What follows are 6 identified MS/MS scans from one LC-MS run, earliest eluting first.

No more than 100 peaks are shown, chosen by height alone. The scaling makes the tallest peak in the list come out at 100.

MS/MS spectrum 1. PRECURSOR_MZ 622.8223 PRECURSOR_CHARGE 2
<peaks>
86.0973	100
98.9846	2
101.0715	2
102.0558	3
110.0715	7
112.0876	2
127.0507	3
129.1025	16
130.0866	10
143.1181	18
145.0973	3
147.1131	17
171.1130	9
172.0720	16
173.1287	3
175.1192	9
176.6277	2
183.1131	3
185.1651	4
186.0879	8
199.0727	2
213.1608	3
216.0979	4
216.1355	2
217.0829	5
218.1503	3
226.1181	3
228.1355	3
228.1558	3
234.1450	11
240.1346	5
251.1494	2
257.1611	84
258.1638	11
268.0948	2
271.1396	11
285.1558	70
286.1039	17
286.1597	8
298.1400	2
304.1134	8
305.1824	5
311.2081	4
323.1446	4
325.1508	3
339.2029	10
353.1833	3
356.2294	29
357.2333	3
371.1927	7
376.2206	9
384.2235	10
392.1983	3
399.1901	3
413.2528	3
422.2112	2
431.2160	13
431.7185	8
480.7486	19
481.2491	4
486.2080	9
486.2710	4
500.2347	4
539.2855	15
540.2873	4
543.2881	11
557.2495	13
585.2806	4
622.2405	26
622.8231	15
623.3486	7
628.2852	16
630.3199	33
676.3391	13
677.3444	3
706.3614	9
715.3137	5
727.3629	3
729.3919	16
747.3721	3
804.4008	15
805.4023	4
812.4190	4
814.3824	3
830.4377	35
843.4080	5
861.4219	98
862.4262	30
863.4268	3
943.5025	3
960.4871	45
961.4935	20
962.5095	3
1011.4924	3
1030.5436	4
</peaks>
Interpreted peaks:
86.0973: immonium L/I
110.0715: immonium H
129.1025: y1-H2O
130.0866: y1-NH3
143.1181: internal-GL-CO
147.1131: y1
171.1130: internal-GL
172.0720: b3
185.1651: internal-LV-CO
186.0879: internal-GGA
213.1608: internal-LV
216.1355: y2-H2O
228.1355: internal-GGL
234.1450: y2
257.1611: a4
258.1638: a4 13C
285.1558: b4
286.1597: b4 13C
305.1824: y3
323.1446: internal-GGAH
356.2294: a5
357.2333: a5 13C
376.2206: y4
384.2235: b5
422.2112: y9-H2O^2
431.2160: y9^2
431.7185: y9^2 13C
480.7486: y10^2
481.2491: y10^2 13C
539.2855: y5
540.2873: y5 13C
622.8231: precursor^2
676.3391: y6
677.3444: y6 13C
706.3614: b9
747.3721: y7
804.4008: y8
805.4023: y8 13C
843.4080: y9-H2O
861.4219: y9
862.4262: y9 13C
863.4268: y9 13C2
960.4871: y10
961.4935: y10 13C
1011.4924: b12
Call: GGGLVGGAHYAASK (very strong, 99%)
Modified residues: none
Chemical formula: C54H85N17O17
Calculated mass: 1243.6309 Da
Protein's organism: Paracoccus denitrificans
Probable co-eluting peptide: ESSITVSGGGGPAK (2+, m/z 623.82): b2 217.0829, y2 218.1503, b3 304.1134, y6 486.2710, y7 543.2881, y8 630.3199, y9 729.3919, y10 830.4377

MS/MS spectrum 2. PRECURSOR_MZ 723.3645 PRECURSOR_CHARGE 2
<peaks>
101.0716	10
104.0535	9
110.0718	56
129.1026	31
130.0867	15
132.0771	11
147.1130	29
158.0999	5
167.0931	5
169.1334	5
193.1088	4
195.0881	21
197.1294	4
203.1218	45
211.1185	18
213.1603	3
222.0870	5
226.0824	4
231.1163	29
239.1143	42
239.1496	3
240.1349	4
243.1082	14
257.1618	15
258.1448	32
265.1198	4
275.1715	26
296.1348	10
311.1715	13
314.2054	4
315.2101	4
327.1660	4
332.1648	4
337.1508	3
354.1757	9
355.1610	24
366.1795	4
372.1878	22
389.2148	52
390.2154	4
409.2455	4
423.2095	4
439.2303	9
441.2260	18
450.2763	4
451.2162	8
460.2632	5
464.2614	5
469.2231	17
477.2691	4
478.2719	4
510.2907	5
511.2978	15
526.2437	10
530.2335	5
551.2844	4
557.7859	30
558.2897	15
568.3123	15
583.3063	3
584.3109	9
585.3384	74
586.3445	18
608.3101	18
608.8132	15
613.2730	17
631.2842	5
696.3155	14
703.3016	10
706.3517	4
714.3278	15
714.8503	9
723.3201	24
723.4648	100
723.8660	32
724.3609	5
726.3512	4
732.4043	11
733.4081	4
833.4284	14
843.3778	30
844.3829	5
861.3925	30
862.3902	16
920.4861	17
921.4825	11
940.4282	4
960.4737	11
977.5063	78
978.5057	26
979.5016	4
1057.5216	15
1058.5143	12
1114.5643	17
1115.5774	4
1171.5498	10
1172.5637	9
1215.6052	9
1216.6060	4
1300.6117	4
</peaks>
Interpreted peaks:
101.0716: immonium Q
104.0535: immonium M
110.0718: immonium H
129.1026: y1-H2O
130.0867: y1-NH3
147.1130: y1
167.0931: internal-HG-CO
169.1334: internal-PV-CO
195.0881: internal-HG
197.1294: internal-PV
203.1218: a2
211.1185: internal-TH-CO
231.1163: b2
239.1143: internal-TH
243.1082: internal-NQ
257.1618: y2-H2O
258.1448: y2-NH3
275.1715: y2
296.1348: internal-THG
311.1715: internal-PVN
332.1648: b3
372.1878: y3-NH3
389.2148: y3
390.2154: y3 13C
439.2303: internal-PVNQ
441.2260: a4
451.2162: b4-H2O
469.2231: b4
526.2437: b5
557.7859: y10^2
558.2897: y10^2 13C
568.3123: y5-NH3
585.3384: y5
586.3445: y5 13C
608.3101: y11^2
608.8132: y11^2 13C
613.2730: b6
696.3155: b7-H2O
714.3278: b7
714.8503: precursor-NH3^2
732.4043: y6
733.4081: y6 13C
843.3778: b8-H2O
844.3829: b8-H2O 13C
861.3925: b8
862.3902: b8 13C
920.4861: y8
921.4825: y8 13C
940.4282: b9-H2O
960.4737: y9-NH3
977.5063: y9
978.5057: y9 13C
979.5016: y9 13C2
1057.5216: b10
1114.5643: y10
1115.5774: y10 13C
1171.5498: b11
1215.6052: y11
1216.6060: y11 13C
Call: MVTHGSTFPVNQK (very strong, 99%)
Modified residues: none
Chemical formula: C63H100N18O19S
Calculated mass: 1444.7133 Da

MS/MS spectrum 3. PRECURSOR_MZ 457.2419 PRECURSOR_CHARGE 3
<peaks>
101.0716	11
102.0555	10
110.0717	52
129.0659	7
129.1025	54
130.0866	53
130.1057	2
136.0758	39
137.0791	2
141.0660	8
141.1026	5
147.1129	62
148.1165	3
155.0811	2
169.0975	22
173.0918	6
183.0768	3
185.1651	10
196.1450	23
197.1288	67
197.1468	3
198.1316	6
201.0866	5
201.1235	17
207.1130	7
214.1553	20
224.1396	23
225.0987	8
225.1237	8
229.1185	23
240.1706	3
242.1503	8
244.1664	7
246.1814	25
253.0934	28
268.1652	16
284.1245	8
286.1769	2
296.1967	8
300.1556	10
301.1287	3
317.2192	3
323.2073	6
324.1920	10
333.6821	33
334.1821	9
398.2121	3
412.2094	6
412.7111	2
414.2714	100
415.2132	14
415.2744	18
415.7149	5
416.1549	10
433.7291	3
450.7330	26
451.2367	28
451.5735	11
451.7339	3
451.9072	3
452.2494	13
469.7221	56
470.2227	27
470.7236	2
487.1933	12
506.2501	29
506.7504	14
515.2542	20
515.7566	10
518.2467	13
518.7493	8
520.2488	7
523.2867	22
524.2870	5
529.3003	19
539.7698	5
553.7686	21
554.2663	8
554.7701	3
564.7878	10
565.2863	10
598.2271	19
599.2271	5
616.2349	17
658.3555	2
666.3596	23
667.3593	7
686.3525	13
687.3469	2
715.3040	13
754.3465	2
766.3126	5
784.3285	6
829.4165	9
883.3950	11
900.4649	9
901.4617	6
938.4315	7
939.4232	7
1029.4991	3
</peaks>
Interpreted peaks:
101.0716: a1
102.0555: immonium E
110.0717: immonium H
129.1025: y1-H2O
130.0866: y1-NH3
130.1057: y1-H2O 13C
136.0758: immonium Y
137.0791: immonium Y 13C
141.1026: internal-PA-CO
147.1129: y1
148.1165: y1 13C
169.0975: internal-PA
173.0918: internal-EA-CO
183.0768: internal-EA-H2O
201.0866: internal-EA
201.1235: internal-VE-CO
214.1553: a2
224.1396: b2-H2O
225.0987: internal-HD-CO
225.1237: b2-NH3
229.1185: internal-VE
242.1503: b2
246.1814: y2
253.0934: internal-HD
268.1652: internal-PAV
284.1245: internal-DPA
300.1556: internal-VEA
301.1287: internal-YH
317.2192: y3
323.2073: b3-H2O
324.1920: b3-NH3
333.6821: y6^2
334.1821: y6^2 13C
412.2094: b7-H2O^2
412.7111: b7-H2O^2 13C
414.2714: y4
415.2132: y7^2
415.2744: y4 13C
415.7149: y7^2 13C
416.1549: internal-YHD
450.7330: y8^2
451.2367: precursor-H2O^3
451.5735: precursor-H2O^3 13C
451.9072: precursor-H2O^3 13C2
452.2494: b4-H2O
469.7221: b8-H2O^2
470.2227: b8-H2O^2 13C
470.7236: b8-H2O^2 13C2
487.1933: internal-AYHD
506.2501: y9-H2O^2
506.7504: y9-H2O^2 13C
515.2542: y9^2
515.7566: y9^2 13C
518.2467: b9-H2O^2
518.7493: b9-H2O^2 13C
523.2867: b5-H2O
524.2870: b5-H2O 13C
529.3003: y5
553.7686: b10-H2O^2
554.2663: b10-H2O^2 13C
554.7701: b10-H2O^2 13C2
564.7878: y10^2
565.2863: y10^2 13C
666.3596: y6
667.3593: y6 13C
686.3525: b6-H2O
829.4165: y7
900.4649: y8
901.4617: y8 13C
938.4315: b8-H2O
939.4232: b8-NH3
1029.4991: y9
Call: QLVEAYHDPAVK (very strong, 99%)
Modified residues: none
Chemical formula: C62H96N16O19
Calculated mass: 1368.7038 Da
Protein's organism: Paracoccus denitrificans

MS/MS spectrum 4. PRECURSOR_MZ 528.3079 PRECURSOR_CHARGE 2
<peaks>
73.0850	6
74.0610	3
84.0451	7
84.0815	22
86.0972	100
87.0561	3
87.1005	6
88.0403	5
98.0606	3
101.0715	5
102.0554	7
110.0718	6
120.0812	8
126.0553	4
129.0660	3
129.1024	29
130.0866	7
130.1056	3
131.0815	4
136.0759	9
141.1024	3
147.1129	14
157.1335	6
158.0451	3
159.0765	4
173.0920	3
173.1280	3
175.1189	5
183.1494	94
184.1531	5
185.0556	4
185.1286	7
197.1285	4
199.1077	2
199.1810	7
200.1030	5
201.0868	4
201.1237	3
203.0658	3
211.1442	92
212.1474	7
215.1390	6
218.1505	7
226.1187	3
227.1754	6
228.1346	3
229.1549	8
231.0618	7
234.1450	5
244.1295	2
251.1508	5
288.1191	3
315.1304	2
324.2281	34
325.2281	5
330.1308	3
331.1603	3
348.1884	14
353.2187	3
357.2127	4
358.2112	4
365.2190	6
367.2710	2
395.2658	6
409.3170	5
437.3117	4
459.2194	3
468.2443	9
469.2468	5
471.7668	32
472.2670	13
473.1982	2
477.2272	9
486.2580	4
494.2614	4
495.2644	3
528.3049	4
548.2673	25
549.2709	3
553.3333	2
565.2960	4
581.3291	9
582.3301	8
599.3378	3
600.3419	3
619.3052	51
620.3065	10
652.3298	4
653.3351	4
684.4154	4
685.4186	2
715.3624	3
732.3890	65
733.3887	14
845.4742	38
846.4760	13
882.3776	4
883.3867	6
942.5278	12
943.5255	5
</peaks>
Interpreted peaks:
84.0451: immonium E-H2O
84.0815: immonium K-NH3
86.0972: immonium L/I
87.0561: immonium N
87.1005: immonium L/I 13C
102.0554: immonium E
129.1024: y1-H2O
130.0866: y1-NH3
130.1056: y1-H2O 13C
147.1129: y1
157.1335: internal-LA-CO
173.0920: internal-AE-CO
183.1494: a2
184.1531: a2 13C
185.1286: internal-LA
199.1810: internal-LL-CO
201.0868: internal-AE
211.1442: b2
212.1474: b2 13C
227.1754: internal-LL
234.1450: y2
315.1304: internal-AEN
324.2281: b3
325.2281: b3 13C
331.1603: y3-NH3
348.1884: y3
395.2658: internal-PLLA
409.3170: a4
437.3117: b4
459.2194: y4-H2O
471.7668: y9^2
472.2670: y9^2 13C
477.2272: y4
528.3049: precursor^2
548.2673: y5
549.2709: y5 13C
619.3052: y6
620.3065: y6 13C
715.3624: y7-NH3
732.3890: y7
733.3887: y7 13C
845.4742: y8
846.4760: y8 13C
942.5278: y9
943.5255: y9 13C
Call: LPLLAAENSK (very strong, 99%)
Modified residues: none
Chemical formula: C47H82N12O15
Calculated mass: 1054.6023 Da
Protein's organism: Paracoccus denitrificans

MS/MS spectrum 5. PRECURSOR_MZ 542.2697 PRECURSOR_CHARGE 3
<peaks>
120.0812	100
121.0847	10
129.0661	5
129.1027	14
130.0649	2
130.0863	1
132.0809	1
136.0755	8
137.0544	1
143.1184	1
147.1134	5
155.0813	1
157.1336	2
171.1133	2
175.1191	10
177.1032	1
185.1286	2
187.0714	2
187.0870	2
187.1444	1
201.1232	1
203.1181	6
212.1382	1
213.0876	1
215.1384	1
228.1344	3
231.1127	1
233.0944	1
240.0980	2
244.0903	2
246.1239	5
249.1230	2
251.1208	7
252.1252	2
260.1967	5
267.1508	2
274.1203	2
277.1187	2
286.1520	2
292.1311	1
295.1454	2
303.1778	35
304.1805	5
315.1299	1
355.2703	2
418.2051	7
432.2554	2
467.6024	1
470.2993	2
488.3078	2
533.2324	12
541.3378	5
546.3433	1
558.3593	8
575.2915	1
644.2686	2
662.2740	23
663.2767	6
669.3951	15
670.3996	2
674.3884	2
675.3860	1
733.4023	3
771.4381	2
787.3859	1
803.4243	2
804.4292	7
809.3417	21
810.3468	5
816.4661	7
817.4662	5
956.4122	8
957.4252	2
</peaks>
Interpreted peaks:
120.0812: immonium F
121.0847: immonium F 13C
175.1191: y1
187.0714: internal-DA
249.1230: internal-FE-CO
267.1508: internal-FF-CO
277.1187: internal-FE
286.1520: y2-NH3
295.1454: internal-FF
303.1778: y2
304.1805: y2 13C
315.1299: internal-DAQ
355.2703: b3
418.2051: y3
470.2993: b4
533.2324: y4
644.2686: y5-H2O
662.2740: y5
663.2767: y5 13C
669.3951: b6
670.3996: b6 13C
809.3417: y6
810.3468: y6 13C
816.4661: b7
817.4662: b7 13C
956.4122: y7
Call: KLIDAQFFEDDQR (very strong, 99%)
Modified residues: none
Chemical formula: C72H109N19O24
Calculated mass: 1623.7893 Da
Protein's organism: Paracoccus denitrificans

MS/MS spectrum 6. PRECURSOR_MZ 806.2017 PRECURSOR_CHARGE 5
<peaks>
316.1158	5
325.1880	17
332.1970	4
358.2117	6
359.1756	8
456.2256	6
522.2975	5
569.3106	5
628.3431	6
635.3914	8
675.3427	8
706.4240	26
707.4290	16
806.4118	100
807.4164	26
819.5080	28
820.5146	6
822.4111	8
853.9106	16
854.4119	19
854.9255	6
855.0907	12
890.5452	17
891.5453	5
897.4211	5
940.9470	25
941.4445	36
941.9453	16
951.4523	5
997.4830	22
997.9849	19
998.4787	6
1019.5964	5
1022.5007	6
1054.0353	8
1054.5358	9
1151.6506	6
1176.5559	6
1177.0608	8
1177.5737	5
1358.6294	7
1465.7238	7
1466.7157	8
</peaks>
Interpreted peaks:
316.1158: internal-AED
325.1880: internal-PIN
359.1756: internal-INM
456.2256: internal-PINM
522.2975: b5
569.3106: internal-PINML
635.3914: b6
706.4240: b7
707.4290: b7 13C
819.5080: b8
820.5146: b8 13C
822.4111: y23^3
853.9106: y16^2
854.4119: y16^2 13C
890.5452: b9
891.5453: b9 13C
897.4211: y17^2
940.9470: y18^2
941.4445: y18^2 13C
941.9453: y18^2 13C2
997.4830: y19^2
997.9849: y19^2 13C
998.4787: y19^2 13C2
1019.5964: b10
1054.0353: y20^2
1054.5358: y20^2 13C
1176.5559: y22^2
1177.0608: y22^2 13C
1465.7238: b14
1466.7157: b14 13C
Call: TVAHLLALAEDSDEPINMLISSPGGHVESGDM[+15.9949]IHDVIK (strong, 90%)
Modified residues: oxidation on M32
Chemical formula: C173H280N46O60S2
Calculated mass: 4025.9714 Da
Protein's organism: Paracoccus denitrificans

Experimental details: This one is from Paracoccus denitrificans PD1222. Experimental condition: strain: PD1222; material: cells; time: mid-exponential phase; extract: SDS lysate, tryptic peptides (SP3). Enzymatic digestion was performed using trypsin. MS/MS acquired on Q Exactive.